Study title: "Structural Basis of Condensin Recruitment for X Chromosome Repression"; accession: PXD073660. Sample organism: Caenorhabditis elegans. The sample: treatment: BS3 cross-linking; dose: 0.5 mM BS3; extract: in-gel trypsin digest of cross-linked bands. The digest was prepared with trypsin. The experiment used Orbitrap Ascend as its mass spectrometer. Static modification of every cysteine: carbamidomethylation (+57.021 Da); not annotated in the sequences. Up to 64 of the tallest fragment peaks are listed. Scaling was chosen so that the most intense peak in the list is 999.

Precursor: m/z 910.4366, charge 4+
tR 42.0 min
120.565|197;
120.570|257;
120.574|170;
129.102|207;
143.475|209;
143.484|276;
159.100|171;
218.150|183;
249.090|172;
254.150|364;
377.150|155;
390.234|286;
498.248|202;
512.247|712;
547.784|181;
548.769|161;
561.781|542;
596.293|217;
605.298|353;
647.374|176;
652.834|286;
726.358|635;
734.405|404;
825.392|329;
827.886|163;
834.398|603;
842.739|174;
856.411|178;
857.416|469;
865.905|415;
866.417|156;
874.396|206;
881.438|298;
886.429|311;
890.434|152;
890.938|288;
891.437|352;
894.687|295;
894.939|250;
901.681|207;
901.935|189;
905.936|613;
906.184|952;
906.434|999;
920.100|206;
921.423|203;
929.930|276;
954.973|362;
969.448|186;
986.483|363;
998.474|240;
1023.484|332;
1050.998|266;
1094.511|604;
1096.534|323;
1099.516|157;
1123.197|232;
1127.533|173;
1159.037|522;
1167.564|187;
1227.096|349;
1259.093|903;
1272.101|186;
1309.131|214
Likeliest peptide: GTIANDKGEHVSIESEIQSCKSTASQM(ox)SSGITAAK
Match probability: 99%
Mods: oxidation on M27
Elemental formula: C147H248N44O59S2
Intensity explained: 75%
Backbone bonds with an ion: 20 of 34
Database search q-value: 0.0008
From protein: Mitotic chromosome and X-chromosome-associated protein mix-1 (mix-1, Q09591)
Taxon: Caenorhabditis elegans
Order taken from the database: G1-I3, N5-E9, C20-T23, S25-Q26, S29-I31, T32-A33, A34-K35
Assignments: 218.150 [y2+] | 390.234 [y4+] | 647.374 [y7+] | 734.405 [y8+] | 881.438 [y9+] | 1096.534 [y11+] | 548.769 [y11++] | 1167.564 [y12+] | 865.905 [y17++] | 929.930 [y18++] | 986.483 [y19++] | 1050.998 [y20++] | 1094.511 [y21++] | 1159.037 [y22++] | 1259.093 [y24++] | 1099.516 [y31+++] | 1123.197 [y32+++] | 886.429 [b9+] | 1023.484 [b10+] | 512.247 [b10++] | 561.781 [b11++] | 605.298 [b12++] | 726.358 [b14++] | 834.398 [b16++] | 890.938 [b17++] | 954.973 [b18++] | 998.474 [b19++] | 1272.101 [b24++] | 920.100 [b26+++] | 129.102 [y1-H2O+] | 921.423 [y18-NH3++] | 1227.096 [y24-CH4SO++] | 254.150 [b3-H2O+] | 596.293 [b12-H2O++] | 652.834 [b13-H2O++] | 825.392 [b16-H2O++] | 905.936 [p-H2O++++] | 906.184 [p-NH3++++] | 891.437 [b17++ iso1] | 906.434 [p-NH3++++ iso1]